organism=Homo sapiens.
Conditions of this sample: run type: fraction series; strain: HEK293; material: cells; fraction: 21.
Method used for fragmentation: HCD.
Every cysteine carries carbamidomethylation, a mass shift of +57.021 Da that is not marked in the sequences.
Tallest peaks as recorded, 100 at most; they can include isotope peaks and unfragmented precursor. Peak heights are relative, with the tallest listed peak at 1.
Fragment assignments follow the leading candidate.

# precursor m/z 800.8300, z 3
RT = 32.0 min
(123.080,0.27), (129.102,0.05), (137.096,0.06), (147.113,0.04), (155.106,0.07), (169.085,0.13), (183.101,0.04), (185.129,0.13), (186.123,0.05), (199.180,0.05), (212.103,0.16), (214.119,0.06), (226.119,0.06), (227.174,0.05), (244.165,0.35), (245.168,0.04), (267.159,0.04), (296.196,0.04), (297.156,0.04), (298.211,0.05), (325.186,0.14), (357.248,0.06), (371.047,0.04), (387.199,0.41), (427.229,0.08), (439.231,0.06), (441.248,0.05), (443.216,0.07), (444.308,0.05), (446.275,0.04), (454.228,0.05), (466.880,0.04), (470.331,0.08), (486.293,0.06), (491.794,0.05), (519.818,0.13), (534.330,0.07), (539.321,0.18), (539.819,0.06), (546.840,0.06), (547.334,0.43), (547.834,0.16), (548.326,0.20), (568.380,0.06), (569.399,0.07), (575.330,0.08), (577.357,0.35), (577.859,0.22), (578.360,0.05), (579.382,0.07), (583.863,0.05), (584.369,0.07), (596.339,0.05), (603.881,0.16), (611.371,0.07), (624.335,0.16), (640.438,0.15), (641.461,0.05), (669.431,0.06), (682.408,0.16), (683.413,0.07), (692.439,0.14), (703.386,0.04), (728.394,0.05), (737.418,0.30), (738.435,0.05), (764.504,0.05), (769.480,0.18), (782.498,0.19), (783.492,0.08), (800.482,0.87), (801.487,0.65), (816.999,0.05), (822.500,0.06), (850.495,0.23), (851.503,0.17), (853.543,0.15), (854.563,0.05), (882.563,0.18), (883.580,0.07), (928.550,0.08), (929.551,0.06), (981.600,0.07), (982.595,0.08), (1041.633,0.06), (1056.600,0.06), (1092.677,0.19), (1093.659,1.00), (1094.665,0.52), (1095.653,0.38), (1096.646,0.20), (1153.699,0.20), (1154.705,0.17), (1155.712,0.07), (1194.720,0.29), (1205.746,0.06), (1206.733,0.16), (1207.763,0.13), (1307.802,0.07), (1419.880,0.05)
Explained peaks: y1 +K 147.113 | y2 +P 244.165 | y3 +L 357.248 | y4 +L 470.331 | y5 +V 569.399 | y6 +A 640.438 | y7 +Q(+0.98) 769.480 | y8 +I 882.563 | y10 +PN 1093.659 | y10(2+) 547.334 | y11 +L 1206.733 | y11(2+) 603.881 | y14 +GGV 1419.880 | b6 568.380 | b7 +T 669.431 | b8 +I 782.498 | b9 +A 853.543 | b10 +Q 981.600 | b11(2+) +G 519.818 | b12 +G 1095.653 | b12(2+) 548.326 | b13 +V 1194.720 | b14 +L 1307.802 | y1-18 129.102 | b8-18 764.504 | b12-18(2+) 539.321 | internal-IA 185.129 | internal-LL-28 199.180 | internal-PN 212.103 | internal-GGV 214.119 | internal-LL 227.174 | internal-LPN 325.186 | internal-PNIQ(+0.98) 454.228 | internal-PNIQ(+0.98)AV 624.335 | y2 13C 245.168 | b12-18(2+) 13C 539.819 | y10(2+) 13C 547.834 | b10 13C 982.595 | y10 13C 1094.665
Assignment: KLLGGVTIAQGGVLPNIQ(+0.98)AVLLPK (fairly confident, 90%)
Precursor error: +6.9 ppm | Intensity explained: 47% | Backbone bonds with an ion: 17 of 23 | Precursor neutral mass: 2399.468 Da | Residues the ladder does not order: K1-V6, P15-N16